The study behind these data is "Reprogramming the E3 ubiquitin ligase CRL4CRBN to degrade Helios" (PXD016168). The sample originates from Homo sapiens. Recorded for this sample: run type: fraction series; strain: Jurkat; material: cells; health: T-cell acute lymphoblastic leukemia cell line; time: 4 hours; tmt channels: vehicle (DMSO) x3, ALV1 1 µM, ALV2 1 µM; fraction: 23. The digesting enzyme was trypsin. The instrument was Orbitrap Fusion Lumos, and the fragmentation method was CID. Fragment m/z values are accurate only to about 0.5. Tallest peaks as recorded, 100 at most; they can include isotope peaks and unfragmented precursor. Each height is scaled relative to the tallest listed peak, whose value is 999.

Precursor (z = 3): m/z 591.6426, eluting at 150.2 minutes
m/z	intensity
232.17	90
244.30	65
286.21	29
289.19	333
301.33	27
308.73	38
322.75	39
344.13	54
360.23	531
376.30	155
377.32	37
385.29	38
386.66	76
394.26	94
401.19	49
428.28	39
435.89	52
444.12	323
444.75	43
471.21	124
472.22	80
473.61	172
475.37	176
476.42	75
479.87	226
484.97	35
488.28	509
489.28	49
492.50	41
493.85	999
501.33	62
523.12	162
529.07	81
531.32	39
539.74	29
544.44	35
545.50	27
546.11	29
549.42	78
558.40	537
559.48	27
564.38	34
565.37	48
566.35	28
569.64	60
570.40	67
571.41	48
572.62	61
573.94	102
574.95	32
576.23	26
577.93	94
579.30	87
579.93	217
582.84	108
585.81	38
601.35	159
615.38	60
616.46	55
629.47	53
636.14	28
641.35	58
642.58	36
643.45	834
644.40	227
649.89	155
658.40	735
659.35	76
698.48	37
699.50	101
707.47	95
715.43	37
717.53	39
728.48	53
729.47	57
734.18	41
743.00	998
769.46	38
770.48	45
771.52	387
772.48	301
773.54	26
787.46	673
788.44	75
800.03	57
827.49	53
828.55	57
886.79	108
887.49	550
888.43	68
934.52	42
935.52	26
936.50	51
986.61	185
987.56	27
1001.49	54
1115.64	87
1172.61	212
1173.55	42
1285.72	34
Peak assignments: 232.17 y2 +GR, 289.19 y3 +G, 360.23 y4 +A, 488.28 y5 +Q, 601.35 y6 +L, 658.40 y7 +G, 787.46 y8 +E, 394.26 y8^2, 444.12 y9^2 +V, 1001.49 y10 +D, 501.33 y10^2, 565.37 y11^2 +Q, 531.32 b2 +(tmt)-DW, 887.49 b5 +LQD, 986.61 b6 +V, 493.85 b6^2, 1115.64 b7 +E, 558.40 b7^2, 1172.61 b8 +G, 1285.72 b9 +L, 643.45 b9^2, 707.47 b10^2 +Q, 743.00 b11^2 +A, 771.52 b12^2 +G, 800.03 b13^2 +G, 471.21 y5-NH3, 769.46 y8-H2O, 577.93 b8-H2O^2, 489.28 y5 M+1, 659.35 y7 M+1, 788.44 y8 M+1, 888.43 b5 M+1, 987.56 b6 M+1, 1173.55 b8 M+1
Match: (tmt)-DWLQDVEGLQAGGR
Conf.: very high
Mods: a TMT 6/10/11-plex tag on the N-terminus; Elemental formula: C74[13C]4H122N21[15N]O25; Theoretical neutral mass: 1771.9056 Da; Matched intensity: 66%; Protein match: Lysine-specific demethylase 5B (KDM5B, Q9UGL1); Residues: 1019-1032; Order taken from the database: D1-W2